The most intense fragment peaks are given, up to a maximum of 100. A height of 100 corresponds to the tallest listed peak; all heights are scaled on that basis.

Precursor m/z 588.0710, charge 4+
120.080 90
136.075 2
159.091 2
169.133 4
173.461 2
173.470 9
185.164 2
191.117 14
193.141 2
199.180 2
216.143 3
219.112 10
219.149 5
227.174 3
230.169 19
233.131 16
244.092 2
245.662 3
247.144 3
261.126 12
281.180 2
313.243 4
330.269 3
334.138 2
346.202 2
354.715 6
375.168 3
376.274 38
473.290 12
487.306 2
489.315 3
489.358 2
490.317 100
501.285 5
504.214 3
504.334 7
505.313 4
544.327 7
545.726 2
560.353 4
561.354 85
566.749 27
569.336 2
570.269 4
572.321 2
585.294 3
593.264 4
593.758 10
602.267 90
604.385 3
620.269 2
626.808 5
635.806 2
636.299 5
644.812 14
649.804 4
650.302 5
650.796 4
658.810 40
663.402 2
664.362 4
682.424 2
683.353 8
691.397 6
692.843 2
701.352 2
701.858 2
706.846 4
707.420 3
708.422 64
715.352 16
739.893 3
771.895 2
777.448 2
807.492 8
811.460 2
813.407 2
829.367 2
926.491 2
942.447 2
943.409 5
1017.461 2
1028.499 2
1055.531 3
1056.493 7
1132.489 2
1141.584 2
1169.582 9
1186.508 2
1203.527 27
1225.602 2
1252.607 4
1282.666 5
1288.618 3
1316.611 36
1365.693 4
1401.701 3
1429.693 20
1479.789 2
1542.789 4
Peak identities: y(1) +K[TMT6plex] at 376.274, y(2) +N at 490.317, y(2)^2+ at 245.662, y(3) +A at 561.354, y(3)^2+ at 281.180, y(4) +F at 708.422, y(4)^2+ at 354.715, y(5) +V at 807.492, b(2) +M[Oxidation]L at 261.126, b(3) +N at 375.168, b(4) +E at 504.214, b(8) at 1017.461, b(9) +D at 1132.489, b(9)^2+ at 566.749, b(10) +A at 1203.527, b(10)^2+ at 602.267, b(11) +L at 1316.611, b(11)^2+ at 658.810, b(12) +L at 1429.693, b(12)^2+ at 715.352, b(13) +L at 1542.789, b(13)^2+ at 771.895, y(2)-17 at 473.290, y(3)-17 at 544.327, y(4)-17 at 691.397, y(4)-17^2+ at 346.202, b(10)-17 at 1186.508, b(10)-18^2+ at 593.264, b(10)-17^2+ at 593.758, b(11)-64 at 1252.607, b(11)-18^2+ at 649.804, b(11)-17^2+ at 650.302, b(12)-64 at 1365.693, a(2) at 233.131, a(11) at 1288.618, a(12) at 1401.701, internal FA-28 at 191.117, internal LL-28 at 199.180, internal FA at 219.112, internal VF-28 at 219.149, internal LL at 227.174, internal NE at 244.092, internal VF at 247.144, Imm-F at 120.080, tag ion at 230.169
Possible peptides: {"M[Oxidation]LNEDELRDALLLVFANK[TMT6plex]": 0.99}
Formula: C101[13C]4H174N25[15N]O32S; Theoretical neutral mass: 2348.2613 Da; Precursor error: -2.7 ppm; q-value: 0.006; From protein: ADP-ribosylation factor (CTHT_0058060, G0SCQ5); Protein's organism: Chaetomium thermophilum; Order not shown by the fragments: M1-L2, D5-R8

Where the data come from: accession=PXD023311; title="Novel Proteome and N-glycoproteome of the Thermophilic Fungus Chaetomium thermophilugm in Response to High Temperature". The sample originates from Thermochaetoides thermophila. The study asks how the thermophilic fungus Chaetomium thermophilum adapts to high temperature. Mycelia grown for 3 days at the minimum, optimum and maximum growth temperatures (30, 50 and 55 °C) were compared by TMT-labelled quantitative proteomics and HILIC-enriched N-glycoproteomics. Conditions of this sample: strain: CGMCC 3.17990; material: mycelium; medium: CCM medium; time: 3 days growth; temperature: 30, 50 and 55 °C mixed in one TMT set; fraction: 4. Protease for the digest: trypsin. Precursors were fragmented using HCD; instrument: Q Exactive Plus.